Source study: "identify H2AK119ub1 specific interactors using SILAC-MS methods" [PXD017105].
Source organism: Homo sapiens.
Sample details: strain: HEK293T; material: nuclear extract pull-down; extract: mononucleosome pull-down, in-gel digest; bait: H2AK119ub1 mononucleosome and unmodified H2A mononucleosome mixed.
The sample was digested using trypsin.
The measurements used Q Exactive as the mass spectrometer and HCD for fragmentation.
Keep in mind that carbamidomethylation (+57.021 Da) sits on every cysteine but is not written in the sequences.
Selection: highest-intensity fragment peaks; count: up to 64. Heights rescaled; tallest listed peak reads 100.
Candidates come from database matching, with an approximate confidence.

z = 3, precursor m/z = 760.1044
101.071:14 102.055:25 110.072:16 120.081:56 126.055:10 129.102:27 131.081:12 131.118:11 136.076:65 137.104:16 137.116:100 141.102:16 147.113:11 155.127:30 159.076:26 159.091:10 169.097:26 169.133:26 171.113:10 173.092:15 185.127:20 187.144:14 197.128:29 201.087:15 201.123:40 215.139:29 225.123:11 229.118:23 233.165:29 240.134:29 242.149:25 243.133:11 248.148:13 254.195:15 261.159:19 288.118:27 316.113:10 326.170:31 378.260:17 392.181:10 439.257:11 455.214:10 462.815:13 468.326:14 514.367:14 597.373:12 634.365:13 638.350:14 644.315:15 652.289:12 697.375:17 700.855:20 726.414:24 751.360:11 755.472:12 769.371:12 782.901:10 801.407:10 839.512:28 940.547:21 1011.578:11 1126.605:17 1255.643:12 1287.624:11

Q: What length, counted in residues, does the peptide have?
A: The peptide is 20 residues long.

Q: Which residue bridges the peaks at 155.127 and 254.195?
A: The step is 99.068; valine (V) has residue mass 99.068 and matches it.

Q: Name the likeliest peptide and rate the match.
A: K[Label:13C(6)15N(2)]LQK[Label:13C(6)15N(2)]PVEIAEDATLEETLVK[Label:13C(6)15N(2)]
Confidence: 0.99
Not ruled out: nothing close

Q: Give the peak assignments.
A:
- y_1, 155.127
- y_2, 254.195
- y_4, 468.326
- y_5, 597.373
- y_6, 726.414
- y_8, 940.547
- y_9, 1011.578
- y_10, 1126.605
- y_11, 1255.643
- b_3, 378.260
- b_4, 514.367
- b_11++, 634.365
- y_1-H2O, 137.116
- imm(Q), 101.071
- imm(E), 102.055